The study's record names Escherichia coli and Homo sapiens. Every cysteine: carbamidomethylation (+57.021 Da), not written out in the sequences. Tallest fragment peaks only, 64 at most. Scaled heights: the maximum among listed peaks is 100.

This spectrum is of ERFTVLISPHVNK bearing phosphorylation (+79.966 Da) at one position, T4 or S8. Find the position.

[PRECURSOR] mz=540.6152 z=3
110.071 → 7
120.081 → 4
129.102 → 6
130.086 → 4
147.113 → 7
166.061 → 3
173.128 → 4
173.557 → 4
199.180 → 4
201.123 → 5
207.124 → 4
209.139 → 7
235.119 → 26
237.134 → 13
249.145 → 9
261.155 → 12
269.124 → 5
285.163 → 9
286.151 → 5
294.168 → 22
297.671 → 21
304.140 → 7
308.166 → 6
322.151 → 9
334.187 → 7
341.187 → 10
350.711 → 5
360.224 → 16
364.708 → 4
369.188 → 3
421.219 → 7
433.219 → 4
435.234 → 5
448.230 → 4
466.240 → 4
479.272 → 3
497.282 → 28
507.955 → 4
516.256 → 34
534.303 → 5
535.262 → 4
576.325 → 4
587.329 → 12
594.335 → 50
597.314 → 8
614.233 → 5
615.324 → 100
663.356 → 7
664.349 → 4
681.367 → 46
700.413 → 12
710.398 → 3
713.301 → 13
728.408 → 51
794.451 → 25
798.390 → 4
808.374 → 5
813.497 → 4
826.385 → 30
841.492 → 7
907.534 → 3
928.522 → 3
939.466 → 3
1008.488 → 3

y(6) at 681.367, y(7) at 794.451 and b(6) at 826.385: consistent with T4, not with S8. T4 bears the modification, and the peptide is ERFT[Phospho]VLISPHVNK.

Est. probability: 0.99
Fragment ions: 147.113 y(1), 261.155 y(2), 360.224 y(3), 497.282 y(4), 249.145 y(4)(2+), 594.335 y(5), 297.671 y(5)(2+), 681.367 y(6), 341.187 y(6)(2+), 794.451 y(7), 907.534 y(8), 286.151 b(2), 433.219 b(3), 614.233 b(4), 713.301 b(5), 826.385 b(6), 939.466 b(7), 129.102 y(1)-H2O, 130.086 y(1)-NH3, 479.272 y(4)-H2O, 663.356 y(6)-H2O, 269.124 b(2)-NH3, 516.256 b(4)-H3PO4, 615.324 b(5)-H3PO4, 308.166 b(5)-H3PO4(2+), 728.408 b(6)-H3PO4, 808.374 b(6)-H2O, 364.708 b(6)-H3PO4(2+), 841.492 b(7)-H3PO4, 928.522 b(8)-H3PO4, 1008.488 b(8)-H2O, 798.390 a(6), 507.955 parent-H3PO4(3+), 173.128 int. IS-CO, 201.123 int. IS, 207.124 int. PH-CO, 209.139 int. HV-CO, 235.119 int. PH, 237.134 int. HV, 304.140 int. SPH-H2O, 322.151 int. SPH, 334.187 int. PHV, 421.219 int. SPHV, 435.234 int. ISPH, 448.230 int. PHVN, 110.071 H immonium, 120.081 F immonium, 664.349 y(6)-H2O iso1